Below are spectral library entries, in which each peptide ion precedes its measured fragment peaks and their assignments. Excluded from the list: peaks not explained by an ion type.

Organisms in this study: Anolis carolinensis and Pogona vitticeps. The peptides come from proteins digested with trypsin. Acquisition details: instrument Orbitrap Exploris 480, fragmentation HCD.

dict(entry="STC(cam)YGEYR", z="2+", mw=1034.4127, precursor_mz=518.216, mz_values=np.array([687.311, 847.343, 524.249, 133.044, 338.184, 161.093, 189.088, 331.109, 296.108, 175.121, 136.076, 321.157, 424.174, 830.316, 171.077, 415.167, 467.231, 349.120, 262.087, 507.228, 381.126, 158.093, 324.103, 350.137]), intensity_values=np.array([1.00, 0.97, 0.75, 0.55, 0.39, 0.34, 0.20, 0.18, 0.18, 0.17, 0.13, 0.10, 0.10, 0.09, 0.07, 0.06, 0.05, 0.05, 0.05, 0.05, 0.05, 0.05, 0.04, 0.03]), annotation=["y5", "y6", "y4", "immonium C(cam)", "y2", "a2", "b2", "b3-H2O", "internal-C(cam)Y-CO", "y1", "immonium Y", "y2-NH3", "y6++", "y6-NH3", "b2-H2O", "y6-H2O++", "y3", "b3", "internal-TC(cam)", "y4-NH3", "internal-C(cam)YG", "y1-NH3", "internal-C(cam)Y", "internal-YGE"])
How sure: high